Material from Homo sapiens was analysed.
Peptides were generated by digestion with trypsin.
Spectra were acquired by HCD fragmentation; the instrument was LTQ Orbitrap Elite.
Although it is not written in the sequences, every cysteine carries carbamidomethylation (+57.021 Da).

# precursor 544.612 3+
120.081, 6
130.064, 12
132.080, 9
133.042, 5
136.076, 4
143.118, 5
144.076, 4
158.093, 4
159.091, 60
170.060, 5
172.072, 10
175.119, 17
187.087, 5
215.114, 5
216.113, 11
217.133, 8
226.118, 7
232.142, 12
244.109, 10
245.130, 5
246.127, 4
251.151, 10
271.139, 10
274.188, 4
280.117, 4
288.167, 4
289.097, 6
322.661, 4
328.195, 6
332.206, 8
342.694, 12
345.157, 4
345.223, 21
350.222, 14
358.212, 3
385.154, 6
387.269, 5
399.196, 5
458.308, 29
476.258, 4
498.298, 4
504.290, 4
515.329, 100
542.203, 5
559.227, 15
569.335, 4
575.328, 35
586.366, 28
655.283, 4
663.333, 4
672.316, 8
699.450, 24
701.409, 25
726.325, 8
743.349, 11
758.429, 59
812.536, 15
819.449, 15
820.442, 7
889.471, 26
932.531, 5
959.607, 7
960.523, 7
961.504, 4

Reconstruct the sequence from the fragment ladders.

The neutral mass of the precursor (m/z 544.612, 3+) is 1630.814 Da.

y series, read from the C-terminus, starting from water plus a proton (19.018):
y1 175.119: +156.101 = R
y2 232.142: +57.023 = G
y3 345.223: +113.081 = L/I
y4 458.308: +113.085 = L/I
y5 515.329: +57.021 = G
y6 701.409: +186.080 = W
y7 758.429: +57.020 = G
y8 889.471: +131.042 = M
Interval from the last y ion to the full peptide (MH+): 742.35 = residues not identified by this step

Beginning at a proton (1.007), read the b ions from the N-terminus:
b2 172.072: +171.065 = a gap, perhaps G + N
b3 271.139: +99.067 = V
b4 399.196: +128.057 = Q
b5 559.227: +160.031 = C(+57.02)
b6 672.316: +113.089 = L/I
b7 743.349: +71.033 = A

These steps get as far as [gap 171.065]VQCLAMGWGLLGR, leaving the gaps open. Any L could be I.

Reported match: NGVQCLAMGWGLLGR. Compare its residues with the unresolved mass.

- NG: calculated 171.064, observed 171.065
The whole peptide comes to 1630.807 Da, against 1630.814 measured.

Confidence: very high
Peak annotations:
515.329  y5
159.091  imm(W)
758.429  y7
458.308  y4
889.471  y8
701.409  y6
345.223  y3
175.119  y1
559.227  b5
342.694  y6-17^2+
232.142  y2
216.113  int(GW-28)
743.349  b7
244.109  int(GW)
172.072  b2
271.139  b3
672.316  b6
726.325  b7-17
289.097  int(QC)
328.195  y3-17
542.203  b5-17
133.042  imm(C(cam))
215.114  y2-17
399.196  b4
498.298  y5-17
655.283  b6-17
158.093  y1-17
144.076  a2
345.157  int(CLA)